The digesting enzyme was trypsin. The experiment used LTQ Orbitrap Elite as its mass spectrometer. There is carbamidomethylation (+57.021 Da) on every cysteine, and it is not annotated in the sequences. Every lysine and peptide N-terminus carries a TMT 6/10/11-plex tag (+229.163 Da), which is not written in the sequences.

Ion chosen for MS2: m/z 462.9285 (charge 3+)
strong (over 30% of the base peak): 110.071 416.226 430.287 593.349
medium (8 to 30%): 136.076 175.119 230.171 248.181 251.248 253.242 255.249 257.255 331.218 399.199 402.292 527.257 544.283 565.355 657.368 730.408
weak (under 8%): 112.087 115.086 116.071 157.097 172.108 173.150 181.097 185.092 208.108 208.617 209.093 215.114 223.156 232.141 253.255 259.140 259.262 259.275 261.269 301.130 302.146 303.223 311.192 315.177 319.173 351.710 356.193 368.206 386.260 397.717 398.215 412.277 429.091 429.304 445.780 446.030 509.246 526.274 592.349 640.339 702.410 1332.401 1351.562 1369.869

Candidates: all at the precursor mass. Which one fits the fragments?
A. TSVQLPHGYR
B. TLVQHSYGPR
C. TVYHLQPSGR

It's C: TVYHLQPSGR.

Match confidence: 99%
Marked peaks: [(593.349, "b3"), (110.071, "Imm-H"), (430.287, "b2"), (416.226, "y4"), (331.218, "b1"), (136.076, "Imm-Y"), (565.355, "a3"), (657.368, "y6"), (730.408, "b4"), (527.257, "y5-NH3"), (544.283, "y5"), (402.292, "a2"), (399.199, "y4-NH3"), (230.171, "whole tag"), (175.119, "y1"), (319.173, "y3"), (302.146, "y3-NH3"), (702.410, "a4"), (526.274, "y5-H2O"), (215.114, "y2-NH3"), (303.223, "a1"), (412.277, "b2-H2O"), (112.087, "Imm-R-NH3"), (232.141, "y2"), (398.215, "y4-H2O"), (301.130, "int(YH)"), (157.097, "int(PS-CO)"), (208.617, "y4++"), (185.092, "int(PS)"), (397.717, "y7++"), (640.339, "y6-NH3")]